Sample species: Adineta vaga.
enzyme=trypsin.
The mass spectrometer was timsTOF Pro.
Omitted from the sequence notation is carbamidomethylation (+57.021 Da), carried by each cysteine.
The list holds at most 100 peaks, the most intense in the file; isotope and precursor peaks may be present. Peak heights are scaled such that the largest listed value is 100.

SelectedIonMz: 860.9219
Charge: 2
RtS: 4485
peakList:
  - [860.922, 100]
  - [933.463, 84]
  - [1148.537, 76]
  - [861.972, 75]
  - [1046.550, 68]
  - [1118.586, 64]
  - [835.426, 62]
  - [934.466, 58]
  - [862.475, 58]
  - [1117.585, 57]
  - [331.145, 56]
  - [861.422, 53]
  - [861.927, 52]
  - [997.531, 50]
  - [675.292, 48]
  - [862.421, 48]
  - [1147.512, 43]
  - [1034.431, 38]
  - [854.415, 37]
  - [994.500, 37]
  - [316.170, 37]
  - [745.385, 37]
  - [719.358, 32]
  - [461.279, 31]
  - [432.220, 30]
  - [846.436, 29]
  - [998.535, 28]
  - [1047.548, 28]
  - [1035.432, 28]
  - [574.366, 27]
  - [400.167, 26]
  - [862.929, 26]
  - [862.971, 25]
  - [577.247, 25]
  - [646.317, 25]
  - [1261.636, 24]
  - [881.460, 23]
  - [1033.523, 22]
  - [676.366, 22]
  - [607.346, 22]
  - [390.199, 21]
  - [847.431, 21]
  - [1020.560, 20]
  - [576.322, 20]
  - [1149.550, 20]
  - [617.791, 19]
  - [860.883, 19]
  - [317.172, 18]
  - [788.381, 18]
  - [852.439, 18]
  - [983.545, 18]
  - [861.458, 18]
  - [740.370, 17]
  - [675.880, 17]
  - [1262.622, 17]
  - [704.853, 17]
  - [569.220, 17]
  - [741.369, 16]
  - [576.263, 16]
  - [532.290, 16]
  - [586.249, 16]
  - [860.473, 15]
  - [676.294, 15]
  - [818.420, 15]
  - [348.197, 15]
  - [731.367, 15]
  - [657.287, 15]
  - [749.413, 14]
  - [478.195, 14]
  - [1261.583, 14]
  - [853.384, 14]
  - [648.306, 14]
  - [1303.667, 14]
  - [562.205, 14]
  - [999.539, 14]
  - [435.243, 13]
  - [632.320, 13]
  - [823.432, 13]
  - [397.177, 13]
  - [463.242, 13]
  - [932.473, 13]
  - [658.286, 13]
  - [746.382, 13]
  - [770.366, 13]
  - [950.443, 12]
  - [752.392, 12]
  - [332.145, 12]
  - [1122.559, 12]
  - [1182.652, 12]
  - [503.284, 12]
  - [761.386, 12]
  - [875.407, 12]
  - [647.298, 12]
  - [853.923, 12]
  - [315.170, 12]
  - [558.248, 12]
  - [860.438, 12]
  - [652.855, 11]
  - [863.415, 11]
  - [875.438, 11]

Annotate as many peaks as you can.
y4: 432.220
y6 +DV: 646.317
y7 +V: 745.385
y8 +T: 846.436
y9 +S: 933.463
y10 +L: 1046.550
y11 +A: 1117.585
y12 +W: 1303.667
y14++ +IS: 752.392
b3 +CGI: 331.145
b6 +SWA: 675.292
b7 +L: 788.381
b8 +S: 875.407
b4-H2O: 400.167
b5-H2O: 586.249
b6-H2O: 657.287
b7-H2O: 770.366
a6: 647.298
prec++: 860.922
b3 iso1: 332.145
b6-H2O iso1: 658.286
b6 iso1: 676.294
y7 iso1: 746.382
prec++ iso1: 861.422
prec++ iso2: 861.927
prec++ iso3: 862.421
y9 iso1: 934.466
y10 iso1: 1047.548
y11 iso1: 1118.586

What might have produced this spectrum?
CGISWALSTVDVAADR
Confidence: confident, 99%

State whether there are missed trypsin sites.
No missed cleavages.